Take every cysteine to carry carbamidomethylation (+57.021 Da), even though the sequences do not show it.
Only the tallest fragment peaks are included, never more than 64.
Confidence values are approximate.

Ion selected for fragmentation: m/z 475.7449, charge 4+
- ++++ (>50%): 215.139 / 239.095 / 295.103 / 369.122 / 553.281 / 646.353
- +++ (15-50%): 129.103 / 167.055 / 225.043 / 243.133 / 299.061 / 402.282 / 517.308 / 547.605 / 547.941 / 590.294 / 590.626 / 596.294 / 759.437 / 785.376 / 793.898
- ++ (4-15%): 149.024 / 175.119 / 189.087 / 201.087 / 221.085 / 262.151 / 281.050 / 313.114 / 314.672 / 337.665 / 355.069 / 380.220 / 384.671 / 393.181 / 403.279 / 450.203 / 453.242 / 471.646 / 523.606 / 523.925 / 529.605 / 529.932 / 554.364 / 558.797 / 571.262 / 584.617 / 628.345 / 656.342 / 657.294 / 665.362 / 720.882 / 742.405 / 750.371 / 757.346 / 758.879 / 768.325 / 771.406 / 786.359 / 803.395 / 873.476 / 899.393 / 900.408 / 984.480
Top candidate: LEAAERDNQNLEDKVR
Reliability: 99%
PTMs: none
Formula: C77H130N26O30
Mass error: +3.1 ppm
Intensity explained: 41%
Bonds covered: 10 of 15
Observed mass: 1898.950 Da
Matched peaks: 553.281: y14+++, 646.353: y5+, 215.139: a2+, 517.308: y4+, 243.133: b2+, 596.294: y15+++, 759.437: y6+, 785.376: b7+, 402.282: y3+, 793.898: y13++, 873.476: y7+, 175.119: y1+, 628.345: y5-H2O+, 529.605: y13+++, 201.087: int. EA, 571.262: b10++, 742.405: y6-NH3+, 314.672: y5-H2O++, 380.220: y6++

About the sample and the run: The biological source of the sample is Homo sapiens. For digestion, trypsin was used. MS/MS fragmentation: HCD.